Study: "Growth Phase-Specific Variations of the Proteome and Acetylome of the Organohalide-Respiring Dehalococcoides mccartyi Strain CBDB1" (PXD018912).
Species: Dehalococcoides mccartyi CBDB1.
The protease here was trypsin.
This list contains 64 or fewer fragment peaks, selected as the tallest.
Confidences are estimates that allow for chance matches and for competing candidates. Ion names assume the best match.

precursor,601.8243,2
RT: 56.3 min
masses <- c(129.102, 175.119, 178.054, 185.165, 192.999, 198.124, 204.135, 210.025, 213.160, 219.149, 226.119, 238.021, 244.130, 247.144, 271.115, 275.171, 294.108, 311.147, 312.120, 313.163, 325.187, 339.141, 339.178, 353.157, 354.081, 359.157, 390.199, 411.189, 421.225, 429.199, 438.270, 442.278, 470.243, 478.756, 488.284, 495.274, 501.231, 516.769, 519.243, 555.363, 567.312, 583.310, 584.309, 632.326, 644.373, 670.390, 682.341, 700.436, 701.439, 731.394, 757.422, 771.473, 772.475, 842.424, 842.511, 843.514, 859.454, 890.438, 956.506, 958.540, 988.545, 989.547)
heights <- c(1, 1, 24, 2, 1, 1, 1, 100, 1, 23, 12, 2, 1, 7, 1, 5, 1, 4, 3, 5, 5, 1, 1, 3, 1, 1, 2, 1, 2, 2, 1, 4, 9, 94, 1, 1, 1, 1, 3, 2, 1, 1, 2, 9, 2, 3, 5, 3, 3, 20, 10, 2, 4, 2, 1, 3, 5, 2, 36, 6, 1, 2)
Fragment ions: 204.14 = y2 +GK | 275.17 = y3 +A | 390.20 = y4 +D | 519.24 = y5 +E | 632.33 = y6 +I | 731.39 = y7 +V | 859.45 = y8 +Q | 956.51 = y9 +P | 478.76 = y9++ | 247.14 = b2 +FV | 129.10 = y1-H2O | 501.23 = y5-H2O | 842.42 = y8-NH3 | 421.23 = y8-H2O++ | 470.24 = y9-NH3++ | 219.15 = a2 | 185.17 = internal VI-CO | 198.12 = internal PQ-CO | 213.16 = internal VI | 226.12 = internal PQ | 325.19 = internal VPQ | 429.20 = internal IEDA | 438.27 = internal PQVI | 567.31 = internal PQVIE | 682.34 = internal PQVIED
Top hit: FVPQVIEDAGK
How sure: 99%
PTMs: none | Formula: C55H87N13O17 | Mass error: -0.2 ppm | Explained intensity: 55% | Bonds covered: 8 of 10 | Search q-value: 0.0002 | Protein: Acetyl-CoA synthetase (cbdbA1077, A0A916KMQ7) | Location: 79-89 | Residues whose order the peaks leave open: F1-V2, G10-K11